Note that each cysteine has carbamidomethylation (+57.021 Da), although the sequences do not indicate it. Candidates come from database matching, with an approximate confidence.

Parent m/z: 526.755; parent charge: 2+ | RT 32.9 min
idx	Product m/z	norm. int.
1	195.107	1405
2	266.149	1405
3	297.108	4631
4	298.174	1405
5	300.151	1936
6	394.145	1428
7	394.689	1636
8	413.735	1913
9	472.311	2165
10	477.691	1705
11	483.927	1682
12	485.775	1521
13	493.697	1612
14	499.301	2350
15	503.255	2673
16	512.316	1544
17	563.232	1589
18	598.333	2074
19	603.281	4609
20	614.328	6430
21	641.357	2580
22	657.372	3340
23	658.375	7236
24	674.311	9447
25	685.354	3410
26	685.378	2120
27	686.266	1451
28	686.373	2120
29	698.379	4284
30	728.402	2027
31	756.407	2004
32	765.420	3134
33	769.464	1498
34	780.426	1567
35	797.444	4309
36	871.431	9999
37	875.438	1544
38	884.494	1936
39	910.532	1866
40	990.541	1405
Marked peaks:
  297.11 y2 +DY
  499.30 b4
  614.33 b5 +D
  756.41 b7 +AA
  871.43 b8 +D
Match: KAWIDAADY [firm]
Modifications: none; Monoisotopic mass: 1051.4975 Da; Intensity explained: 22%; From protein: Imidazolonepropionase related amidohydrolase (CCNA_02050, A0A0H3C824); Taxon: Caulobacter vibrioides; Neutral mass: 1051.495 Da; Peptide ends: one end was not made by the enzyme

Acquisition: Sample from Caulobacter vibrioides NA1000. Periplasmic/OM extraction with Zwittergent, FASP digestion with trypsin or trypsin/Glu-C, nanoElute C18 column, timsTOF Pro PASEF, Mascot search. Conditions of this sample: strain: NA1000; medium: PYE. Proteolysis: trypsin. Mass spectrometer used: timsTOF Pro.